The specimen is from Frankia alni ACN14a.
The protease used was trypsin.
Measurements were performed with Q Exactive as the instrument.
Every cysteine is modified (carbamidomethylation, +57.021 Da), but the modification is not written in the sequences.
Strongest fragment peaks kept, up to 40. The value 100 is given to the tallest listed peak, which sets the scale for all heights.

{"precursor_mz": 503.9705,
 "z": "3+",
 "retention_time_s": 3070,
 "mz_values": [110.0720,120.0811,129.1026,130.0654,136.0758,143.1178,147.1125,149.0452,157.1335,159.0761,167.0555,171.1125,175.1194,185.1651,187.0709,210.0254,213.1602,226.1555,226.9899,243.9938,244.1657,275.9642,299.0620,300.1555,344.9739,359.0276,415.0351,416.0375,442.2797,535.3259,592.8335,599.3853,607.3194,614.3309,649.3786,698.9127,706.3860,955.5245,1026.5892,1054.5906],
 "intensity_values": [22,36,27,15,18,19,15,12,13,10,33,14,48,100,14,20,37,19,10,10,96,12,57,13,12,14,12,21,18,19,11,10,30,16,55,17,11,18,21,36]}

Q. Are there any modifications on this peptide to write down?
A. Nope.

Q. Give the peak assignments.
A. y1 = 147.1125, y2 = 244.1657, y9++ = 535.3259, y10++ = 592.8335, y11++ = 649.3786, y12++ = 698.9127, b2 = 213.1602, y1-H2O = 129.1026, y2-H2O = 226.1555, a2 = 185.1651

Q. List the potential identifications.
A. IVLDLERLSQVPK - confident

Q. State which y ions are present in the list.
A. y1, y2, y9, y10, y11 and y12.

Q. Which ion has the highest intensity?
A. The annotation at m/z 185.1651 is a2, which stands for the first 2 residues (IV), charge 1+, minus CO.